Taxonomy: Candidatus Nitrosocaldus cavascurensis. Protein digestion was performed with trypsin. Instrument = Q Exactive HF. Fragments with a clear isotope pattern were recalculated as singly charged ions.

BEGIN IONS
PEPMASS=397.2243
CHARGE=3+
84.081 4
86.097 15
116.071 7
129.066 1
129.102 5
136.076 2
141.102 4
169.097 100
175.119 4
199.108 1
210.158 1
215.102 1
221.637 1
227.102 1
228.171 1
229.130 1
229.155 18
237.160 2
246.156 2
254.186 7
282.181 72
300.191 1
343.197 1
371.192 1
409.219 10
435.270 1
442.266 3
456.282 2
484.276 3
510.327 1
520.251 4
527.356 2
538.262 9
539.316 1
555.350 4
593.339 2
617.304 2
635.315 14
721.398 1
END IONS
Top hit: VKVDLPEYAR
Conf.: high, 99%
Modified residues: none; Formula: C54H88N14O16; Precursor error: +0.7 ppm; Organism: Candidatus Nitrosocaldus; Neutral mass: 1188.651 Da; Order taken from the database: V1-K2, V3-D4
Peak annotations: 175.119 -> y1; 246.156 -> y2; 409.219 -> y3; 538.262 -> y4; 635.315 -> y5; 228.171 -> b2; 442.266 -> b4; 221.637 -> b4²⁺; 555.350 -> b5; 229.130 -> y2-NH3; 520.251 -> y4-H2O; 617.304 -> y5-H2O; 210.158 -> b2-H2O; 527.356 -> a5; 343.197 -> int. KVD; 456.282 -> int. KVDL; 84.081 -> K-NH3 immonium; 86.097 -> L/I immonium; 136.076 -> Y immonium